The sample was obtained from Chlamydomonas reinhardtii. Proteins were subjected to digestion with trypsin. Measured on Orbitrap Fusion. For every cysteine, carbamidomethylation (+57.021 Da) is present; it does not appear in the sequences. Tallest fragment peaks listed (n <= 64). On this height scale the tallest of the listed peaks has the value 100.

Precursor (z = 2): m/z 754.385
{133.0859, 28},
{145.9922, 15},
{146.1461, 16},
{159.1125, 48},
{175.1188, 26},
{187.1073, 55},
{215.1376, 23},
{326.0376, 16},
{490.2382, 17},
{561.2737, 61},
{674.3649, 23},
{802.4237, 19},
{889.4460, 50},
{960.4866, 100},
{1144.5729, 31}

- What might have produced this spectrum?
  * SVITM[Oxidation]ASQIAWER (almost certain, 99%)

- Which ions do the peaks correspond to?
  159.1125 -> a2, 175.1188 -> y1, 187.1073 -> b2, 215.1376 -> internal-IT, 490.2382 -> y3, 561.2737 -> y4, 674.3649 -> y5, 802.4237 -> y6, 889.4460 -> y7, 960.4866 -> y8, 1144.5729 -> y10-64